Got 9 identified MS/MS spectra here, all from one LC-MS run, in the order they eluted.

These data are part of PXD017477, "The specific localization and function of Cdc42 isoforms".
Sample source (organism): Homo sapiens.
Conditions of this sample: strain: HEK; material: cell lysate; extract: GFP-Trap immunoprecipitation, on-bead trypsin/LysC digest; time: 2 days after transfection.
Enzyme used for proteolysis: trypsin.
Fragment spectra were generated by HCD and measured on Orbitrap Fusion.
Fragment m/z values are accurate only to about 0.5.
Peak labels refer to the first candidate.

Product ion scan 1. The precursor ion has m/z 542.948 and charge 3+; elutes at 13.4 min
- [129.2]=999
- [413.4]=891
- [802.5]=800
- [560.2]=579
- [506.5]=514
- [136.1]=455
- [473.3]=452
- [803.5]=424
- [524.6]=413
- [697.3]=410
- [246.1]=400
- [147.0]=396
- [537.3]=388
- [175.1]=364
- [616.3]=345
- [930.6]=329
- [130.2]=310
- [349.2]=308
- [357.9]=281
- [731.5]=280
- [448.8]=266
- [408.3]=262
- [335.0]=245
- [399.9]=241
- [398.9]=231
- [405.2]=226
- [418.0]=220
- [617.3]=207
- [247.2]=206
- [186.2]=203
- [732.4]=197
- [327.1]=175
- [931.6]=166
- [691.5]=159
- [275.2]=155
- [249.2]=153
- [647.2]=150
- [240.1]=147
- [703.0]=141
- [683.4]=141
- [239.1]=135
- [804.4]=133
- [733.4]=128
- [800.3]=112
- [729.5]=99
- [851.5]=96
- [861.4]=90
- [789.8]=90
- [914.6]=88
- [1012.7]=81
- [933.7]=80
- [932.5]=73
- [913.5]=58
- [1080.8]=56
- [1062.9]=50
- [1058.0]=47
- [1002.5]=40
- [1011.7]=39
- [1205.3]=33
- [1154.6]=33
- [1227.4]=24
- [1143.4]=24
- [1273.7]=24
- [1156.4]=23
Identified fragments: {"175.1": "y(1)", "246.1": "y(2)", "616.3": "y(5)", "731.5": "y(6)", "802.5": "y(7)", "930.6": "y(8)", "1154.6": "y(10)", "473.3": "b(5)", "560.2": "b(6)", "697.3": "b(7)", "349.2": "b(7)^2", "413.4": "b(8)^2", "448.8": "b(9)^2", "506.5": "b(10)^2", "691.5": "b(13)^2", "913.5": "y(8)-NH3", "129.2": "a(1)", "537.3": "precursor-H2O^3", "803.5": "y(7) M+1", "931.6": "y(8) M+1"}
Match: RSASASHQADIKEAR, very strong
Chemical formula: C65H111N25O24 | Protein's organism: Homo sapiens

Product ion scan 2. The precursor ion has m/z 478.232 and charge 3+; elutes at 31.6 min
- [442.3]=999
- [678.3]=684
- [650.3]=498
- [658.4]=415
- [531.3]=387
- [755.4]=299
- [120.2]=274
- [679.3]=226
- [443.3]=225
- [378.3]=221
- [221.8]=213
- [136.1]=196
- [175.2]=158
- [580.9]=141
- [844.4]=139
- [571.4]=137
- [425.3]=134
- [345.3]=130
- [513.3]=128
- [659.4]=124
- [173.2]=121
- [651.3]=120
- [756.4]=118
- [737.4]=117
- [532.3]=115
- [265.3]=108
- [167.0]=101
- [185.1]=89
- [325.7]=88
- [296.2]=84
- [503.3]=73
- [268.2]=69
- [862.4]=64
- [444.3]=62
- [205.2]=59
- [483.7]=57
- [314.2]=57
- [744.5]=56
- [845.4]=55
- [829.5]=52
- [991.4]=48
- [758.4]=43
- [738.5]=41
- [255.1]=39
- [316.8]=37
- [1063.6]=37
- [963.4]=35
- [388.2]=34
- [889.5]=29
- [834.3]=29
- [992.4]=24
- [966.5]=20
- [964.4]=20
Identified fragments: {"175.2": "y(1)", "345.3": "y(3)", "173.2": "y(3)^2", "442.3": "y(4)", "221.8": "y(4)^2", "571.4": "y(5)", "658.4": "y(6)", "755.4": "y(7)", "378.3": "y(7)^2", "531.3": "b(5)", "678.3": "b(6)", "388.2": "b(7)^2", "862.4": "b(8)", "991.4": "b(9)", "425.3": "y(4)-NH3", "737.4": "y(7)-H2O", "255.1": "b(2)-NH3", "513.3": "b(5)-H2O", "758.4": "b(7)-NH3", "844.4": "b(8)-H2O", "503.3": "a(5)", "650.3": "y(12)-H2O^2 or a(6)", "120.2": "Imm-F", "443.3": "y(4) M+1", "532.3": "b(5) M+1", "679.3": "b(6) M+1", "738.5": "y(7)-H2O M+1", "756.4": "y(7) M+1", "992.4": "b(9) M+1"}
Match: DRDGSFPSEPGLR, very strong
Chemical formula: C60H93N19O22 | Protein's organism: Homo sapiens

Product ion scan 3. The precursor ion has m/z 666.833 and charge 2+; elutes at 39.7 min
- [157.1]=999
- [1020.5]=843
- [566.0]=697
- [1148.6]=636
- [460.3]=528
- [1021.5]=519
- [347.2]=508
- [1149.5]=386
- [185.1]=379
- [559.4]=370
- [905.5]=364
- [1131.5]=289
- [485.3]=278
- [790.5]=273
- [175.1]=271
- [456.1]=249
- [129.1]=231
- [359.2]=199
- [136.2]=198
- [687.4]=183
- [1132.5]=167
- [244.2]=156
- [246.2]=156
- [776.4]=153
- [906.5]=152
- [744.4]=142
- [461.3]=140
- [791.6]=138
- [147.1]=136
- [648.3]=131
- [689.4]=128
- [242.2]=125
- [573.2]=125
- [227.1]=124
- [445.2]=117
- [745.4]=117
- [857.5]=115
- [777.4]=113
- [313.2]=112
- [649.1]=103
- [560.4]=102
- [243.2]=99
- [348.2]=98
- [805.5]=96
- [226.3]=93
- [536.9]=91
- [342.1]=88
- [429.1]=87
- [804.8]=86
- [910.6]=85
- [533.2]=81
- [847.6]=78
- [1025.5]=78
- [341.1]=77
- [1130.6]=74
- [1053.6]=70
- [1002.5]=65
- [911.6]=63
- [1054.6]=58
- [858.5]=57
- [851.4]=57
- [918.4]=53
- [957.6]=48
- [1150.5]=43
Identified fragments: {"175.1": "y(1)", "246.2": "y(2)", "347.2": "y(3)", "460.3": "y(4)", "559.4": "y(5)", "687.4": "y(6)", "790.5": "y(7)", "905.5": "y(8)", "1020.5": "y(9)", "1148.6": "y(10)", "185.1": "b(2)", "313.2": "b(3)", "1002.5": "y(9)-H2O", "566.0": "y(10)-H2O^2", "157.1": "a(2) or y(1)-H2O", "461.3": "y(4) M+1", "560.4": "y(5) M+1", "791.6": "y(7) M+1", "906.5": "y(8) M+1", "1021.5": "y(9) M+1", "1149.5": "y(10) M+1"}
Match: AIQDDCQVITAR, strong
Protein's organism: Homo sapiens

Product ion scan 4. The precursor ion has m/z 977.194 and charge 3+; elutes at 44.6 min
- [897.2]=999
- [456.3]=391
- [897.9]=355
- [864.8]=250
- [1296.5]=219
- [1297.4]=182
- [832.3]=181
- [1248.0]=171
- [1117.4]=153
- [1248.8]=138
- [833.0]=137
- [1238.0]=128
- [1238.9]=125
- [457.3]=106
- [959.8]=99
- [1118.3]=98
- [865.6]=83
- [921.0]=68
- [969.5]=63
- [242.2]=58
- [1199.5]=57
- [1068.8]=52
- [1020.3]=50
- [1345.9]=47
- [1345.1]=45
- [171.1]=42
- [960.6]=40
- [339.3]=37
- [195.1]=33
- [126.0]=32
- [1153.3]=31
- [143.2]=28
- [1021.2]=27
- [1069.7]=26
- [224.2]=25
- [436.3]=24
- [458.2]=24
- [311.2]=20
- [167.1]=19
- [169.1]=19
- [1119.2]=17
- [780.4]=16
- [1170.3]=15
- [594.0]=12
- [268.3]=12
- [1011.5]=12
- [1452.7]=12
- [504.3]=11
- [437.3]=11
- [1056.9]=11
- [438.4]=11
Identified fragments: {"456.3": "y(4)", "1199.5": "y(23)^2", "1248.0": "y(24)^2", "832.3": "y(24)^3", "1296.5": "y(25)^2", "864.8": "y(25)^3", "1345.1": "y(26)^2", "897.2": "y(26)^3", "171.1": "b(2)", "242.2": "b(3)", "339.3": "b(4)", "436.3": "b(5)", "969.5": "b(20)^2", "1238.0": "b(25)^2", "224.2": "b(3)-H2O", "143.2": "a(2)", "311.2": "a(4)", "457.3": "y(4) M+1"}
Match: GLAPPPPTSASPSLLSNRPPPPARDPPSR, strong
Chemical formula: C129H209N39O39 | Protein's organism: Homo sapiens

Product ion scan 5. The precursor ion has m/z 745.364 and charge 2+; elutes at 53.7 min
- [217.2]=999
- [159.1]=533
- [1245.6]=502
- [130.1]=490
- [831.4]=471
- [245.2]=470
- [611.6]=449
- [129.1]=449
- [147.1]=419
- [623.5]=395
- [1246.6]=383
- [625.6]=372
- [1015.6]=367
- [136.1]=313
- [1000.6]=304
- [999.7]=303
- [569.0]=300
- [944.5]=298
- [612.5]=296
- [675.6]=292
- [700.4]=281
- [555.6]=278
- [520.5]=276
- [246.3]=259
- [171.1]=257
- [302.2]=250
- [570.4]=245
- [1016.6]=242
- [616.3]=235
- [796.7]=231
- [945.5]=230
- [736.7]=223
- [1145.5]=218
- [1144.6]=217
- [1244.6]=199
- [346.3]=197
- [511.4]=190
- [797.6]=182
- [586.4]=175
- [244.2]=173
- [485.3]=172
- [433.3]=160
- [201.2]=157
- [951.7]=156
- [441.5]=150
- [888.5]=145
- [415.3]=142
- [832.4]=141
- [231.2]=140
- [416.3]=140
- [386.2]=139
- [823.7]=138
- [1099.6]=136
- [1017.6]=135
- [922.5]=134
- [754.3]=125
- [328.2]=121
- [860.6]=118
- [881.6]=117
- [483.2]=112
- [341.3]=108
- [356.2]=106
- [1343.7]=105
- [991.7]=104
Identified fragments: {"147.1": "y(1)", "700.4": "y(6)", "831.4": "y(7)", "944.5": "y(8)", "1015.6": "y(9)", "1144.6": "y(10)", "1245.6": "y(11)", "623.5": "y(11)^2", "245.2": "b(2)", "346.3": "b(3)", "1145.5": "b(10)", "1244.6": "b(11)", "1343.7": "b(12)", "129.1": "y(1)-H2O", "130.1": "y(1)-NH3", "328.2": "b(3)-H2O", "217.2": "a(2)", "832.4": "y(7) M+1", "945.5": "y(8) M+1", "1016.6": "y(9) M+1", "1246.6": "y(11) M+1"}
Match: MLTEAIMHDCVVK, strong

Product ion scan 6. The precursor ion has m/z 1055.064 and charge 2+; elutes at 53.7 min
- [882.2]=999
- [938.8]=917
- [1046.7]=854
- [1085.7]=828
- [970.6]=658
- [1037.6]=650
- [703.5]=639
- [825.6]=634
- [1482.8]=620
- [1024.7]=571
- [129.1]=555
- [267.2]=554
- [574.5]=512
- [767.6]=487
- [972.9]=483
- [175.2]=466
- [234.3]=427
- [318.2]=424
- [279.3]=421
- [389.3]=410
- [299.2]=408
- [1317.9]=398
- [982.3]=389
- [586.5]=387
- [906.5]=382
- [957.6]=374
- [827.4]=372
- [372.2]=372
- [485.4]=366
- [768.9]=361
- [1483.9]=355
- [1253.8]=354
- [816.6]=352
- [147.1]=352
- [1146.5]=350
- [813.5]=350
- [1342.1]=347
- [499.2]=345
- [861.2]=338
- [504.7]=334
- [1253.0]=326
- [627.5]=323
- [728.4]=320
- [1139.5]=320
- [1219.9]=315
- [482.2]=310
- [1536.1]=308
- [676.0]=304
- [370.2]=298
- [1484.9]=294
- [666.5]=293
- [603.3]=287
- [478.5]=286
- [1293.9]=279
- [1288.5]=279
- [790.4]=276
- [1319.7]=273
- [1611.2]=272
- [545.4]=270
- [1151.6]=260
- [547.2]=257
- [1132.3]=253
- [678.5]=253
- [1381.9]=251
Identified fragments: {"147.1": "y(1)", "234.3": "y(2)", "574.5": "y(5)", "703.5": "y(6)", "816.6": "y(7)", "1024.7": "y(9)", "1253.0": "y(11)", "1381.9": "y(12)", "1482.8": "y(13)", "299.2": "b(3)", "370.2": "b(4)", "499.2": "b(5)", "627.5": "b(6)", "728.4": "b(7)", "970.6": "b(9)", "1085.7": "b(10)", "1293.9": "b(12)", "882.2": "b(16)^2", "1483.9": "y(13) M+1"}
Match: LGQAEKTELDAHLENLLSK, very strong
Chemical formula: C91H153N25O32 | Protein's organism: Homo sapiens

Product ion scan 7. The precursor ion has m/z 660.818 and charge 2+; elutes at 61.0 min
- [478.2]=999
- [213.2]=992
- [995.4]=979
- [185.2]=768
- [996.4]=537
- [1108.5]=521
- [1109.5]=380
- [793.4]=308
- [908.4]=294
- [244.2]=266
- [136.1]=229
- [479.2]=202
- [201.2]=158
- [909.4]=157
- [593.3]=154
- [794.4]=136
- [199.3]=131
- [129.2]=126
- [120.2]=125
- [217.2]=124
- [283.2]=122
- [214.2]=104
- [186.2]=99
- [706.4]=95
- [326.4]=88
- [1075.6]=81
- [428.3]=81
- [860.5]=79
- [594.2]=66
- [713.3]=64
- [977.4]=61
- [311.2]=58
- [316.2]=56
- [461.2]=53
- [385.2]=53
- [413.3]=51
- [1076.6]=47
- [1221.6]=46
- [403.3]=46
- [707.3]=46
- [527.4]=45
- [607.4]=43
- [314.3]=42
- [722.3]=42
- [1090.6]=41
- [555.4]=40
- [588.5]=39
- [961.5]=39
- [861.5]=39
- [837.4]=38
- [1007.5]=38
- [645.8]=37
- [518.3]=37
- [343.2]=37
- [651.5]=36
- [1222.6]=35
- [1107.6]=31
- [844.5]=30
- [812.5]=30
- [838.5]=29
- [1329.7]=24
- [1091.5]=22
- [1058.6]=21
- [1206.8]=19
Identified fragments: {"478.2": "y(4)", "593.3": "y(5)", "706.4": "y(6)", "793.4": "y(7)", "908.4": "y(8)", "995.4": "y(9)", "1108.5": "y(10)", "1221.6": "y(11)", "213.2": "b(2)", "326.4": "b(3)", "413.3": "b(4)", "461.2": "y(4)-NH3", "977.4": "y(9)-H2O", "1090.6": "y(10)-H2O", "185.2": "a(2)", "479.2": "y(4) M+1", "594.2": "y(5) M+1", "707.3": "y(6) M+1", "794.4": "y(7) M+1", "909.4": "y(8) M+1", "996.4": "y(9) M+1", "1109.5": "y(10) M+1", "1222.6": "y(11) M+1"}
Match: VLISDSLDPCCR, strong
Protein's organism: Homo sapiens

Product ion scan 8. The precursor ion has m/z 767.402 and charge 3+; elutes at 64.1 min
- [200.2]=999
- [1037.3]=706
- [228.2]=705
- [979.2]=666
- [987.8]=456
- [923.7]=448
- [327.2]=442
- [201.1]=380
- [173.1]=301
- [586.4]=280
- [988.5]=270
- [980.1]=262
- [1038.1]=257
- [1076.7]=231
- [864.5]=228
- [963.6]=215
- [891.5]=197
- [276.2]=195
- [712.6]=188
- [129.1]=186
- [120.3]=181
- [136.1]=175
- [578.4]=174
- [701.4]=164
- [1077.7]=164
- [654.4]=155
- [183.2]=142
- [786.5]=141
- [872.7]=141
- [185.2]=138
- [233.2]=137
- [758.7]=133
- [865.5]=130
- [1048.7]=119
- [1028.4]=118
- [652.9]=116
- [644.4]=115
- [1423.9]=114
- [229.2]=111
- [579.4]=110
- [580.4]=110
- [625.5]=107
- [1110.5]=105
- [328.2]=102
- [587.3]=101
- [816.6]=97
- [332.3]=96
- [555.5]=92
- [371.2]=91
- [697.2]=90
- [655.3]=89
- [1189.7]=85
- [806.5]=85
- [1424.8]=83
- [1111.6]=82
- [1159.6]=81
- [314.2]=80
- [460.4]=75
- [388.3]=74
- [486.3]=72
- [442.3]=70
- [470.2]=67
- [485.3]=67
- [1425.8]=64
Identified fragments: {"332.3": "y(3)", "460.4": "y(5)", "644.4": "y(7)", "701.4": "y(8)", "864.5": "y(9)", "963.6": "y(10)", "1076.7": "y(11)", "1189.7": "y(12)", "1423.9": "y(14)", "712.6": "y(14)^2", "923.7": "y(18)^2", "987.8": "y(19)^2", "1037.3": "y(20)^2", "228.2": "b(2)", "327.2": "b(3)", "129.1": "y(1)-H2O", "314.2": "y(3)-H2O", "442.3": "y(5)-H2O", "586.4": "y(12)-H2O^2", "200.2": "a(2)", "120.3": "Imm-F", "136.1": "Imm-Y", "865.5": "y(9) M+1", "1424.8": "y(14) M+1"}
Match: NLVQCGDFPHLLVYGPSGAGKK, strong
Protein's organism: Homo sapiens

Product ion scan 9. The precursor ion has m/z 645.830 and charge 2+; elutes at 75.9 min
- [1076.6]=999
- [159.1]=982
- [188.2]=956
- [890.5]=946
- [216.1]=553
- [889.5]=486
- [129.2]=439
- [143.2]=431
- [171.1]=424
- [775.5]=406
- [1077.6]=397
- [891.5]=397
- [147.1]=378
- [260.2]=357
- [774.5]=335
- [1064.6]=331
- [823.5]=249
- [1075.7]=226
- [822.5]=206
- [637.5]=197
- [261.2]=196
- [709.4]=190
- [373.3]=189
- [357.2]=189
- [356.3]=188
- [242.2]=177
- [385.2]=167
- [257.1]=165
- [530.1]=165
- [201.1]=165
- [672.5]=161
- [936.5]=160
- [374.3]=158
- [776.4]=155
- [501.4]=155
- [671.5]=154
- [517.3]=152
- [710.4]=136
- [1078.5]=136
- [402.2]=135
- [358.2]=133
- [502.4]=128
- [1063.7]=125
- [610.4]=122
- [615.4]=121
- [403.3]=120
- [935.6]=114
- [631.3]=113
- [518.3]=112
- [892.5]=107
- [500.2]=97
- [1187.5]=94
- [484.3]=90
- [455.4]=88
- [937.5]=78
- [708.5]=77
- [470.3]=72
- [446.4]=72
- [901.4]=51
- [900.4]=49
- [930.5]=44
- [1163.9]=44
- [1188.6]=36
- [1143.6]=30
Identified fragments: {"147.1": "y(1)", "260.2": "y(2)", "373.3": "y(3)", "501.4": "y(4)", "671.5": "y(6)", "774.5": "y(7)", "889.5": "y(8)", "1075.7": "y(9)", "216.1": "b(2)", "402.2": "b(3)", "517.3": "b(4)", "129.2": "y(1)-H2O", "242.2": "y(2)-H2O", "356.3": "y(3)-NH3", "484.3": "y(4)-NH3", "385.2": "b(3)-NH3", "500.2": "b(4)-NH3", "900.4": "b(8)-H2O", "901.4": "b(8)-NH3", "188.2": "a(2)", "159.1": "Imm-W"}
Match: NTWDCGLQILK, strong
Protein's organism: Homo sapiens